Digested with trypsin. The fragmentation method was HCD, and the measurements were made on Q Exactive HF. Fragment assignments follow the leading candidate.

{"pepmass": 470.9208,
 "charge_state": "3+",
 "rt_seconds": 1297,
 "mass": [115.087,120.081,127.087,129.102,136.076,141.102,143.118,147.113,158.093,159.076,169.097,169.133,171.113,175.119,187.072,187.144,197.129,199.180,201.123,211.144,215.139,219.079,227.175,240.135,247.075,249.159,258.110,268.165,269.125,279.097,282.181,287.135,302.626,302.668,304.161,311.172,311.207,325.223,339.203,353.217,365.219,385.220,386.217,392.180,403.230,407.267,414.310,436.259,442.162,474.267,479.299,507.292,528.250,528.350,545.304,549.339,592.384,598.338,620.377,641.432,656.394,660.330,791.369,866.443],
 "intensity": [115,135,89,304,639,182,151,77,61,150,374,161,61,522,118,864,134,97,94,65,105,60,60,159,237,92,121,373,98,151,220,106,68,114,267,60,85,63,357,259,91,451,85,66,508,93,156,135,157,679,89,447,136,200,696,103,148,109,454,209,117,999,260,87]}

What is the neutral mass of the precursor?
By the relation M = (m/z − 1.00728) × 3, M is 1409.741 Da.

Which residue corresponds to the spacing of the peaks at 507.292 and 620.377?
With a residue mass of 113.084, leucine or isoleucine (L/I) matches the gap of 113.085.

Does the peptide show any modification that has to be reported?
No, none to report.

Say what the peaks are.
| m/z | ion |
|---|---|
| 660.330 | y6 |
| 545.304 | y5 |
| 474.267 | y4 |
| 175.119 | y1 |
| 403.230 | y3 |
| 620.377 | b7 |
| 385.220 | y3-H2O |
| 507.292 | b6 |
| 169.097 | b2 |
| 268.165 | b3 |
| 339.203 | b4 |
| 304.161 | y2 |
| 791.369 | y7 |
| 353.217 | internal-APAL |
| 247.075 | internal-MD |
| 282.181 | internal-PAL |
| 141.102 | a2 |
| 169.133 | internal-PV-CO |
| 240.135 | internal-APA |
| 143.118 | internal-VA-CO |
| 159.076 | internal-DA-CO |
| 592.384 | a7 |
| 528.250 | internal-PALMD |
| 436.259 | b5 |
| 197.129 | internal-PV |
| 258.110 | internal-DAA |
| 187.072 | internal-DA |
| 287.135 | y2-NH3 |
| 549.339 | internal-PVAPAL |
| 365.219 | internal-PVAP |
| 479.299 | a6 |
| 866.443 | b9 |
| 311.207 | a4 |
| 158.093 | y1-NH3 |
| 171.113 | internal-VA |
| 219.079 | internal-MD-CO |

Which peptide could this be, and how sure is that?
APVAPALMDAAVER, 98%

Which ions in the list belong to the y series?
y1, y2, y3, y4, y5, y6 and y7.

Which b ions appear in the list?
b2, b3, b4, b5, b6, b7 and b9.

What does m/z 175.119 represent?
It is y1 at m/z 175.119: the last residue (R), charge 1+.

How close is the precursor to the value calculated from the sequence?
That is an error of +4.9 ppm, since the calculated m/z is 470.9185.